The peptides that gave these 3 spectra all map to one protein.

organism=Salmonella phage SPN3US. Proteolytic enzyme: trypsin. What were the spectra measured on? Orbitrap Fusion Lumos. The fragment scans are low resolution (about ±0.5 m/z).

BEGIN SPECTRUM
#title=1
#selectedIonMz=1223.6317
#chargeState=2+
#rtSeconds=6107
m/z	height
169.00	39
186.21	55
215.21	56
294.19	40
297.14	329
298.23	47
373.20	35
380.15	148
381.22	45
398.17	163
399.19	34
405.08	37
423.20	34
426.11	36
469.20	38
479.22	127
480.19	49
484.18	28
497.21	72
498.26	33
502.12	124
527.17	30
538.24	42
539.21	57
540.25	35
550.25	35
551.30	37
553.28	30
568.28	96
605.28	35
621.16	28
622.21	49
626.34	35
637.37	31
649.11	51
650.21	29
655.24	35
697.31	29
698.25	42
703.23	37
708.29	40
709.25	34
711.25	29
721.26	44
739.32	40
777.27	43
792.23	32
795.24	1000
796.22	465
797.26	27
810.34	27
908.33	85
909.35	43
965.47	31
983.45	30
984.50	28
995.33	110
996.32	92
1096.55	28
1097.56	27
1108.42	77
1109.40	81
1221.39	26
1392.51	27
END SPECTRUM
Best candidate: EIPAQTVASASGLILSIPC(cam)DEFK, 0.99
Ion assignments: {"y2": 294.19, "y3": 423.20, "y4": 538.24, "y5": 698.25, "y6": 795.24, "y7": 908.33, "y8": 995.33, "y9": 1108.42, "b5": 539.21, "b7": 739.32, "b8": 810.34, "y3-H2O": 405.08, "y6-H2O": 777.27, "b6-H2O": 622.21, "b7-H2O": 721.26, "a7": 711.25, "y6 iso1": 796.22, "y7 iso1": 909.35}

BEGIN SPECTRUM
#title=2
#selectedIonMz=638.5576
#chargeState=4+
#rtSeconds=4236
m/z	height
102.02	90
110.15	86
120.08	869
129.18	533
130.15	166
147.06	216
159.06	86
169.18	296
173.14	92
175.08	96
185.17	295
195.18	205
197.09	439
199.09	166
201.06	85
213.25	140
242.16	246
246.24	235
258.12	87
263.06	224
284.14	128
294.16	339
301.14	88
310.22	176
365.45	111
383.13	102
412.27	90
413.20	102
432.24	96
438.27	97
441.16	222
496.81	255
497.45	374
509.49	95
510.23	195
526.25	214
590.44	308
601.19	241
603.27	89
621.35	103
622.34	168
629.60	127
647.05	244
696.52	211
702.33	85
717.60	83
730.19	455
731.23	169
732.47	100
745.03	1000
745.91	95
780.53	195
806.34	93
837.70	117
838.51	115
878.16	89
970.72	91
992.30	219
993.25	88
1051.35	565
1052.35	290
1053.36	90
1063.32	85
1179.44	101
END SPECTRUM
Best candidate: GHVFC(cam)EFDAPVIKPC(cam)QSFGEVK, 0.99
Ion assignments: {"y1": 147.06, "y2": 246.24, "y4": 432.24, "y9": 1051.35, "y9++": 526.25, "y10": 1179.44, "y10++": 590.44, "y11++": 647.05, "y12++": 696.52, "y13++": 745.03, "y14++": 780.53, "b2": 195.18, "b3": 294.16, "b4": 441.16, "b5": 601.19, "b5++": 301.14, "b6": 730.19, "b8": 992.30, "b8++": 496.81, "b9": 1063.32, "y1-H2O": 129.18, "b11-H2O++": 621.35, "a4": 413.20, "imm(H)": 110.15, "imm(F)": 120.08, "b6 iso1": 731.23, "b8 iso1": 993.25, "y9 iso1": 1052.35}

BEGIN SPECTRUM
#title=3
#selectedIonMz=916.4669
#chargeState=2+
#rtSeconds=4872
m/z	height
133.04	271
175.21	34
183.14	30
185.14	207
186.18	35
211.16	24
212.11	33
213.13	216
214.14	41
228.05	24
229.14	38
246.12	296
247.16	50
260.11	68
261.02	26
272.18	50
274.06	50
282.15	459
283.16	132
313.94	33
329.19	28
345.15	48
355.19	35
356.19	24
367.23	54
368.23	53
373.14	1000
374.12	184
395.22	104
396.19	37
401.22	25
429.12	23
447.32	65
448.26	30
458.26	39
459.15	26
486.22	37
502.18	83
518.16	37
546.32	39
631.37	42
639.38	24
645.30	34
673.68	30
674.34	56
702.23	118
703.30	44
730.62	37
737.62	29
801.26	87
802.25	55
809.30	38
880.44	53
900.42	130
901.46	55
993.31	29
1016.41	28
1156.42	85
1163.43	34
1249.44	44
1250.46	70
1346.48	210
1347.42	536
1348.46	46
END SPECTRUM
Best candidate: IVC(cam)IPSFDVVAEETPR, 0.95
Ion assignments: {"y2": 272.18, "y4": 502.18, "y5": 631.37, "y6": 702.23, "y7": 801.26, "y8": 900.42, "y11": 1249.44, "y12": 1346.48, "b2": 213.13, "b4": 486.22, "a2": 185.14, "a3": 345.15, "a4": 458.26, "y3 or b3": 373.14, "y6 iso1": 703.30, "y7 iso1": 802.25, "y8 iso1": 901.46}

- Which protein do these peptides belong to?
  Uncharacterized protein (SPN3US_0117, G5DEL0).

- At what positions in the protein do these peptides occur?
  EIPAQTVASASGLILSIPCDEFK (9-31), GHVFCEFDAPVIKPCQSFGEVK (47-68), IVCIPSFDVVAEETPR (137-152).

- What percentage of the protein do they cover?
  38% coverage, from 61 of 161 residues.